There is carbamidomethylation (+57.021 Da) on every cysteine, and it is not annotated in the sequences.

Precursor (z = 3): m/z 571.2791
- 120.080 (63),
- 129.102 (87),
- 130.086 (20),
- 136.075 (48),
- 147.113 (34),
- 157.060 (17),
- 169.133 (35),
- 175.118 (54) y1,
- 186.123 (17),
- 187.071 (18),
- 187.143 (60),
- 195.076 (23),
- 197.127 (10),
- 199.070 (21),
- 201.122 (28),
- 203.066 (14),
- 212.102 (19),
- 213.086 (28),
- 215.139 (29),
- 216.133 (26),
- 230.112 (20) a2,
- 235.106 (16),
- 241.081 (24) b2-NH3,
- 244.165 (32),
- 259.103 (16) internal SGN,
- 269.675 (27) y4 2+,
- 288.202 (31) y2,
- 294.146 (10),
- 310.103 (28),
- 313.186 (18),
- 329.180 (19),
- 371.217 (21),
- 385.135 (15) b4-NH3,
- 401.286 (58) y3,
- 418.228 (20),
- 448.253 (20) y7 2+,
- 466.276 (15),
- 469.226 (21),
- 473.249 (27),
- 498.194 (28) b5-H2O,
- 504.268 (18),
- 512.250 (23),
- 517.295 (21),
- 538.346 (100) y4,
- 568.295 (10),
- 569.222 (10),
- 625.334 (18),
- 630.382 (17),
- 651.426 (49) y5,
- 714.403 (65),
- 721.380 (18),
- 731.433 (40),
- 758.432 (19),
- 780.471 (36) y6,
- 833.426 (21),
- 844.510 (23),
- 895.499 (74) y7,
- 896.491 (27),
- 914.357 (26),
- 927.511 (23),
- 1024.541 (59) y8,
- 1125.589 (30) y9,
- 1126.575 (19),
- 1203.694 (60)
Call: QESGNATEDELHLLR, 99%
Molecular formula: C70H114N22O28; Calculated monoisotopic mass: 1710.8173 Da; Share of listed intensity explained: 33%; Source protein: Acyl-CoA dehydrogenase family member 11 (MEDL_67430, A0A8S3VH60); Species: Mytilus edulis; Precursor neutral mass: 1710.815 Da

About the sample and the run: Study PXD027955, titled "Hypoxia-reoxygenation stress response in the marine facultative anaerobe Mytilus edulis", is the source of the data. The sample was obtained from Mytilus edulis. Experimental condition: material: digestive gland mitochondria; extract: phosphoprotein enrichment; treatment: normoxic control. The sample was digested using trypsin. Instrument: Q Exactive.